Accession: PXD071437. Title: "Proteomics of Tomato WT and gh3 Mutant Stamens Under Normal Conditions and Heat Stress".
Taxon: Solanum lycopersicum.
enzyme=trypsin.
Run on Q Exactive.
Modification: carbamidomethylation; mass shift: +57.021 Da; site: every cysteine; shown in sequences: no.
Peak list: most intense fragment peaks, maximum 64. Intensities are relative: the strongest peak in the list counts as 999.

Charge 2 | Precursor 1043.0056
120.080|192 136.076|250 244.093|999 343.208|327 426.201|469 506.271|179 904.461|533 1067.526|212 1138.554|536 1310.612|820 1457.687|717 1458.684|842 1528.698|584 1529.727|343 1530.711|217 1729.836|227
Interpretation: DQISLAFGDAYGNQVYAPR
ID confidence: 0.99
Mods: none
Chemical formula: C93H137N25O30
Bond coverage: 8 of 18
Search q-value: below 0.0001
Stretches of unproven order: D1-Q2, I3-A6, G8-D9, G12-V15, A17-R19
Annotated peaks:
120.08  F immonium
136.08  Y immonium
244.09  b2
343.21  y3
426.20  b4-H2O
506.27  y4
904.46  y8
1067.53  y9
1138.55  y10
1310.61  y12
1457.69  y13
1458.68  y13 iso1